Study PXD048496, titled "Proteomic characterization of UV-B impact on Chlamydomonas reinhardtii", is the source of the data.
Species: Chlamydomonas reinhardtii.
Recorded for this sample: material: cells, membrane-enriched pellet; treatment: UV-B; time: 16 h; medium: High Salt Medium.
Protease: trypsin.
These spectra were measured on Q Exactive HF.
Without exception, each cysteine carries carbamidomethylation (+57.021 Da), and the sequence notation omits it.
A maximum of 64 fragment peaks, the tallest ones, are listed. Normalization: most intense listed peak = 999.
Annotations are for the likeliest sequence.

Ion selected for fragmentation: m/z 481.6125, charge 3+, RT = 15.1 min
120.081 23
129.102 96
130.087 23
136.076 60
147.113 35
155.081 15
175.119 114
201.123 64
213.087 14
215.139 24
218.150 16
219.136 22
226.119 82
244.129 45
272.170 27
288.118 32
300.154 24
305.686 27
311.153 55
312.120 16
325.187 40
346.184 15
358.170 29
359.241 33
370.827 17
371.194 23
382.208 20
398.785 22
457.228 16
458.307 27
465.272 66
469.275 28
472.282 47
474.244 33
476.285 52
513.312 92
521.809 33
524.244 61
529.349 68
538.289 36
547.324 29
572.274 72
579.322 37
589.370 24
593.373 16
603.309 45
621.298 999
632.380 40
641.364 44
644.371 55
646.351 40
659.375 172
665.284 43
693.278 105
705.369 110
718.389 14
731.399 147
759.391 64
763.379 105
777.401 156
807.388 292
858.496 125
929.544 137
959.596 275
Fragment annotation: 147.113 is y1 +K, 218.150 is y2 +A, 858.496 is y8, 929.544 is y9 +A, 465.272 is y9++, 521.809 is y10++ +I, 579.322 is y11++ +D, 215.139 is b2 +LT, 129.102 is y1-H2O, 130.087 is y1-NH3, 201.123 is y2-NH3, 513.312 is y5-H2O
Peptide call: LTADIAAQKEIAAK
Confidence: 0.90
Formula: C63H111N17O21
Error: +1.1 ppm
Cleavages seen: 7 of 13
Source protein: PCI domain-containing protein (CHLRE_14g632775v5, A0A2K3CYU3)
Protein's organism: Chlamydomonas reinhardtii
Neutral mass: 1441.816 Da
Stretches of unproven order: L1-T2, A7-A12